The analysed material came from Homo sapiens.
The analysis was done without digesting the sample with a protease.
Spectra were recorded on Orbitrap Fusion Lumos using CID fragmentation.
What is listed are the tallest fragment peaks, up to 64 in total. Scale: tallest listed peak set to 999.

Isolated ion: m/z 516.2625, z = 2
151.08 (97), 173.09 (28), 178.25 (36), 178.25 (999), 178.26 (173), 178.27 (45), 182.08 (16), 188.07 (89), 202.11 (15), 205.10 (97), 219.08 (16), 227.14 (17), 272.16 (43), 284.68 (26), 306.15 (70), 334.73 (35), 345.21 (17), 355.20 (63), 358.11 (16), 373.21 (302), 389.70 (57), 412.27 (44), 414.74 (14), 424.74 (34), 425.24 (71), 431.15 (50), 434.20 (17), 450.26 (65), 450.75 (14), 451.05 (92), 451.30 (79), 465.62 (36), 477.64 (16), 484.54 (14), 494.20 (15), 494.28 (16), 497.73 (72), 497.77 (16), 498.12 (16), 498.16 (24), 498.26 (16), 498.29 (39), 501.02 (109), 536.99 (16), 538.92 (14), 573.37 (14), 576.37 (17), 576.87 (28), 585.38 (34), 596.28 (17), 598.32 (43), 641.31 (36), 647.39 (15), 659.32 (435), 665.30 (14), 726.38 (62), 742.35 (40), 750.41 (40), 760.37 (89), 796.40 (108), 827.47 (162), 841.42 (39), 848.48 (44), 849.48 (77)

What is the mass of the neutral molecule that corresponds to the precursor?
1030.510 Da, obtained as 2 × (m/z − 1.00728).

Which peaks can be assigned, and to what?
y1: 205.10
y2: 306.15
y3: 434.20
y5: 659.32
y6: 760.37
b2: 173.09
b3: 272.16
b4: 373.21
b6: 598.32
b7: 726.38
y5-H2O: 641.31
y6-H2O: 742.35
y7-H2O: 841.42
b4-H2O: 355.20
a4: 345.21

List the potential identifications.
* TAVTPQQTW (very high, 99%)